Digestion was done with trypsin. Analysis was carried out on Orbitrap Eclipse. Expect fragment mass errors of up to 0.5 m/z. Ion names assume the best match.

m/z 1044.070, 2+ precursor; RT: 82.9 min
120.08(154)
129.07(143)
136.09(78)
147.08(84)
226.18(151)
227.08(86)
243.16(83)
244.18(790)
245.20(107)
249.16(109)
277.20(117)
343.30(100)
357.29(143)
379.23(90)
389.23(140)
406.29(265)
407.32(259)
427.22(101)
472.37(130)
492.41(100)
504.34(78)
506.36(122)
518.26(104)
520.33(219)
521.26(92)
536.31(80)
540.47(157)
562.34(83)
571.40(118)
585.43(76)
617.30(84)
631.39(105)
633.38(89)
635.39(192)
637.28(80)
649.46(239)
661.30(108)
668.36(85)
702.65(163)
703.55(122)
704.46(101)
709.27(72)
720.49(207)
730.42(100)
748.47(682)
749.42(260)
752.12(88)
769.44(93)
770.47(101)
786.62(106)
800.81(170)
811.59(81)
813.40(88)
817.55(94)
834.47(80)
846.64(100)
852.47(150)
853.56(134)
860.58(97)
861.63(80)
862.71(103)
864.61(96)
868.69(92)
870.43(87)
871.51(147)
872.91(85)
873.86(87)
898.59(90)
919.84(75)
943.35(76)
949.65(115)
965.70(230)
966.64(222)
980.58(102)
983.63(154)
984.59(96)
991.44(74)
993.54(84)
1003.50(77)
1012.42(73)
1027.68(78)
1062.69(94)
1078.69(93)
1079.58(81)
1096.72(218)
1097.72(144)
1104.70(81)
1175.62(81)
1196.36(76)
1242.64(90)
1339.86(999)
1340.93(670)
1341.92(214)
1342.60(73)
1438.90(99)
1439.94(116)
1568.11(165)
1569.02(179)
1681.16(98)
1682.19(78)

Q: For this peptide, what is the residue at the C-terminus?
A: The residue is lysine (K).

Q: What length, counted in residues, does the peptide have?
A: A total of 18 residues.

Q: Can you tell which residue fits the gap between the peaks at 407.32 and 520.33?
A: With a residue mass of 113.08, leucine or isoleucine (L/I) matches the gap of 113.01.

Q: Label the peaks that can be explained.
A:
136.09 → immonium Y
147.08 → y1
226.18 → b2-H2O
244.18 → y2 or b2
357.29 → y3
379.23 → a3
389.23 → b3-H2O
407.32 → b3
492.41 → a4
520.33 → b4
521.26 → b4 M+1
571.40 → y5 or y10²⁺
631.39 → b5-H2O
649.46 → b5
720.49 → a6
730.42 → b6-H2O
748.47 → b6
749.42 → b6 M+1
817.55 → a7
1027.68 → b9-H2O
1339.86 → y12
1340.93 → y12 M+1
1438.90 → y13
1681.16 → y15
1682.19 → y15 M+1

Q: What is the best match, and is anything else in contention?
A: DKYIEVPTVELNDTIIPK
Assignment confidence: 0.99

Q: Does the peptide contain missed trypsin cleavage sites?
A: Cleavage did not occur after K2; the total is 1.

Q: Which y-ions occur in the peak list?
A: y1, y3, y12, y13 and y15.